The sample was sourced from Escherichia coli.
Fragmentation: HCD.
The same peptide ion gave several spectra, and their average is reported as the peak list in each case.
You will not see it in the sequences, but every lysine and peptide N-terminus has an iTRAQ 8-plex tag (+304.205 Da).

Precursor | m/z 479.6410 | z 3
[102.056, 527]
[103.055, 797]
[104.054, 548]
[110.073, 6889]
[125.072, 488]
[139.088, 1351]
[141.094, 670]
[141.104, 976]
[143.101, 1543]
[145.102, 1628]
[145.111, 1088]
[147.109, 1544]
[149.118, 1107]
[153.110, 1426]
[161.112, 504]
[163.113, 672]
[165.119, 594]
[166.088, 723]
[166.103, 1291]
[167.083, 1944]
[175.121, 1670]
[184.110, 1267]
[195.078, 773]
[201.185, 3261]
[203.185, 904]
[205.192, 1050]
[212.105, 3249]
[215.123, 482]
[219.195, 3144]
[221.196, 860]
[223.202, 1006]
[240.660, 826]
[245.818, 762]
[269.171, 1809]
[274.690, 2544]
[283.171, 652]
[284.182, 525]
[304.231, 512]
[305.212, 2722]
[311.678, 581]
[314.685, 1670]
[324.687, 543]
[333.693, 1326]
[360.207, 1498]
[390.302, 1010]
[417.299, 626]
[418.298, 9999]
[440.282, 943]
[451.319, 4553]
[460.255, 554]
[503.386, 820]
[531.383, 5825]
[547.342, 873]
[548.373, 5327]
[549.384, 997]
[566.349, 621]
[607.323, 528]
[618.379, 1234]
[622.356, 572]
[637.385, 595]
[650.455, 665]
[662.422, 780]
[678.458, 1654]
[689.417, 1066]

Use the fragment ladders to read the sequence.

Taking the precursor at m/z 479.6410 with its charge of 3+, we get a neutral mass of 1435.901 Da.

y fragments, read from the C-terminus, starting with one water and one proton (19.018):
y1 451.319: +432.301 = K(+304.21)
y2 548.373: +97.054 = P
y3 662.422: +114.049 = N
Delta mass, final y ion to intact peptide (MH+): 774.49 = an unresolved gap

b ladder, read from the N-terminal end, beginning with a proton (1.007):
b1 418.298: +417.291 = L/I with the terminal +304.21
b2 531.383: +113.085 = L/I
b3 678.458: +147.075 = F

Joining the ladders at b 678.458 and y 662.422: 97.04 = P

LIFPNPK, calculated mass 1435.901 Da, is the peptide that was matched. Caveat: nothing in these steps tells L from I.

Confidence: very strong
Fragment ions:
451.319	y1+
548.373	y2+
274.690	y2++
662.422	y3+
418.298	b1+
531.383	b2+
678.458	b3+
390.302	a1+
503.386	a2+
650.455	a3+
305.212	tag ion
549.384	y2+ 13C